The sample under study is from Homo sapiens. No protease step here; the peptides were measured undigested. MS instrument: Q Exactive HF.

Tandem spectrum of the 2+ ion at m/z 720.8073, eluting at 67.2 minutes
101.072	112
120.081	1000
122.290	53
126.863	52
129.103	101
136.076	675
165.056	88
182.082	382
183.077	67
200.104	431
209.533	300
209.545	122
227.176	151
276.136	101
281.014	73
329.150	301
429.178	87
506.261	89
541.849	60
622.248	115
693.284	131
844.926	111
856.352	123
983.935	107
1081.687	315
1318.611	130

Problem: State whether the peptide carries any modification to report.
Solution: No modification to report.

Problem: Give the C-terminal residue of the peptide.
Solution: Y, tyrosine.

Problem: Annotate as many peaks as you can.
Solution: 182.082 -> y1 +Y | 329.150 -> y2 +F | 200.104 -> b2 +AQ | 693.284 -> b6 | 856.352 -> b7 +Y | 183.077 -> b2-NH3 | 276.136 -> int(QF) | 101.072 -> imm Q | 120.081 -> imm F | 136.076 -> imm Y

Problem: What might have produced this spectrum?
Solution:
1. AQYSQDYQQFY (prob. 99%)

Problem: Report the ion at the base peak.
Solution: The ion imm F accounts for m/z 120.081: the immonium ion of phenylalanine.

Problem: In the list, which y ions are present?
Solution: y1 and y2.

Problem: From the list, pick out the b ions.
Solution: b2, b6 and b7.